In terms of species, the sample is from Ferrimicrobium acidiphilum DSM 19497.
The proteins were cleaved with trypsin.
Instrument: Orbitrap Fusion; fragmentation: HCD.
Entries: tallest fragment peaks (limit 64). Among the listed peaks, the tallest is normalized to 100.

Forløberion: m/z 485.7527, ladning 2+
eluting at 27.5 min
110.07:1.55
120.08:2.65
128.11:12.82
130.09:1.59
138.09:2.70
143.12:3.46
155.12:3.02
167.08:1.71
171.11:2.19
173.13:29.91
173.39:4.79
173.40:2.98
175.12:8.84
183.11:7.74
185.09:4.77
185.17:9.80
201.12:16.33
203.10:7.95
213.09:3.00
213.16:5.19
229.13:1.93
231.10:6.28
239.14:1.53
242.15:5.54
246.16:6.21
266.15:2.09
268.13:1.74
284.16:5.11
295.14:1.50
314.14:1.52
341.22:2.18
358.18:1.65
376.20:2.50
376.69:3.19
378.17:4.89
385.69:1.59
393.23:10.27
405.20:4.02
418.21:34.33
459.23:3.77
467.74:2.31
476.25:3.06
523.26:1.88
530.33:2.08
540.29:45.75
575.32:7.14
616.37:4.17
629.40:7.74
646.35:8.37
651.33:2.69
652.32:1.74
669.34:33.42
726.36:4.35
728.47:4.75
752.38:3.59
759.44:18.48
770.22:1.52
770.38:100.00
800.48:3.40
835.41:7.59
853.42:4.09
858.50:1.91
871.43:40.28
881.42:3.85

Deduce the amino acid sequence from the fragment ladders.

From precursor m/z 485.7527 and charge 2+, the neutral mass comes to 969.491 Da.

y series, C-terminal residue first, counted from water plus a proton (19.018):
y1 175.12: +156.10 = R
y2 246.16: +71.04 = A
y3 393.23: +147.07 = F
y4 540.29: +147.06 = F
y5 669.34: +129.05 = E
y6 770.38: +101.04 = T
y7 871.43: +101.05 = T
Gap from the last y ion to MH+: 99.07 = V

The matched peptide is VTTEFFAR, calculated mass 969.492 Da.

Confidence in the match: very high, 99%
Fragment annotation:
mz,ion
120.08,imm F
173.13,a2
175.12,y1
183.11,b2-H2O
185.09,int. TT-H2O
201.12,b2
203.10,int. TT
213.09,int. TE-H2O
229.13,y2-NH3
231.10,int. TE
246.16,y2
284.16,b3-H2O
295.14,int. FF
376.20,y3-NH3
376.69,y6-H2O 2+
378.17,int. TEF
393.23,y3
523.26,y4-NH3
540.29,y4
651.33,y5-H2O
669.34,y5
752.38,y6-H2O
770.38,y6
853.42,y7-H2O
871.43,y7
Probable second peptide in the scan: LVLAVTEAR, charge 2, m/z 486.30; its peaks: b2 213.16, y4 476.25, y5 575.32, y6 646.35, y7 759.44